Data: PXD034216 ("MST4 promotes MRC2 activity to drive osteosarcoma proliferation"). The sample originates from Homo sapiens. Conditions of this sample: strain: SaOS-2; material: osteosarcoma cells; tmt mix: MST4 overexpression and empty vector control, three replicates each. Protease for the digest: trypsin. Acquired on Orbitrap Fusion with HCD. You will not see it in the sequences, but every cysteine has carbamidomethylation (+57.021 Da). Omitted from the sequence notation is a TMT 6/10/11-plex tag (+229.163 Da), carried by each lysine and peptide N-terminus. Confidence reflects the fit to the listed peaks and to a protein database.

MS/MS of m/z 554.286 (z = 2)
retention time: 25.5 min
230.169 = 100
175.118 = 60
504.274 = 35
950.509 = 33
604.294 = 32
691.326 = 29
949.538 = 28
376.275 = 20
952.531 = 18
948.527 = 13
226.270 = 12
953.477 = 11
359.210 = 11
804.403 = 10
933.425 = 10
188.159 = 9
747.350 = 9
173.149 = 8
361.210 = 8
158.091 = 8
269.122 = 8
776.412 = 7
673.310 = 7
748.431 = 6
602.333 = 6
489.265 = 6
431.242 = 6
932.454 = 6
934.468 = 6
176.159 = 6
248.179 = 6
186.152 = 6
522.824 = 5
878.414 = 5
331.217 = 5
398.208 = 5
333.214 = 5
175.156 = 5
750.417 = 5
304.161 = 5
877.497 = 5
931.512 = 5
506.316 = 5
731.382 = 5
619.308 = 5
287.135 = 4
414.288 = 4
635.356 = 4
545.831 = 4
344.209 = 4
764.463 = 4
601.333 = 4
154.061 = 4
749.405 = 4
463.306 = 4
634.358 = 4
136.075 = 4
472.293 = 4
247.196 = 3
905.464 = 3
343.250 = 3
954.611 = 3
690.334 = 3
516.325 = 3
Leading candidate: MGAN[Deamidated]SLER 99%
Modified residues: deamidation on N4
Chemical formula: C42[13C]4H79N12[15N]O16S
Taxon: Homo sapiens
Residues the ladder does not order: none
Peak annotations: 158.091: y1-NH3; 175.118: y1; 230.169: intact tag; 287.135: y2-NH3; 304.161: y2; 333.214: a1; 361.210: b1; 489.265: b3; 504.274: y4; 604.294: b4; 619.308: y5; 673.310: b5-H2O; 690.334: y6; 691.326: b5; 747.350: y7; 776.412: a6; 804.403: b6